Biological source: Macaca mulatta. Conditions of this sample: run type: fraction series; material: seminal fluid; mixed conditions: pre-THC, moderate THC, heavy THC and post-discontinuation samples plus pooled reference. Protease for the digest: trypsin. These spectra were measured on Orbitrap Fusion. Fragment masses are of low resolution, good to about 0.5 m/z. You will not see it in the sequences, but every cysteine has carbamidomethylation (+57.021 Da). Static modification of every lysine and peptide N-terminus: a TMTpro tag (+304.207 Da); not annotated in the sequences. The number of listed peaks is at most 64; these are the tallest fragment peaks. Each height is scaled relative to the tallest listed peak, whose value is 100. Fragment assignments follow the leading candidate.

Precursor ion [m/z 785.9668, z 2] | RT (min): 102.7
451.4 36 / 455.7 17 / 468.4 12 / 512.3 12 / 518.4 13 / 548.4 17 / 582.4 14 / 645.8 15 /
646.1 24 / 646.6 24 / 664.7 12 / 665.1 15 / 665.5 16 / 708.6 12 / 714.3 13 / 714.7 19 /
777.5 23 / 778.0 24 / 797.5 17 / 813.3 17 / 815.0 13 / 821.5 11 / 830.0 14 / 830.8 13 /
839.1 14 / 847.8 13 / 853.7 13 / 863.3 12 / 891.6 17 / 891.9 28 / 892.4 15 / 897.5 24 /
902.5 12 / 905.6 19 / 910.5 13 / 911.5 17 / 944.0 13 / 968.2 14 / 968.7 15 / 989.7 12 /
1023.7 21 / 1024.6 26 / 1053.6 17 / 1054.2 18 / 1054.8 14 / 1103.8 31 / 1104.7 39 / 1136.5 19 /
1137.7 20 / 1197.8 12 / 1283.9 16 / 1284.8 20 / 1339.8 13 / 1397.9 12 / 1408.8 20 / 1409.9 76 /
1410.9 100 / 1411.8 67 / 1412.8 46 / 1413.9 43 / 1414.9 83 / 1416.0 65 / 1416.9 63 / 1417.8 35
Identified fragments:
y(4): 548.4
y(7): 902.5
y(8): 989.7
y(9): 1103.8
b(1): 468.4
b(2): 582.4
b(4): 797.5
b(5): 910.5
b(6): 1023.7
b(7): 1136.5
b(8): 1283.9
Best match: YNSQLLLFLR
Estimated probability: 90%
Lower-ranked matches: none
Modified residues: only the fixed ones; Precursor mass error: -0.8 ppm; Explained intensity: 12%; Bonds covered: 8 of 9; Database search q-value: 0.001; Stretches of unproven order: L9-R10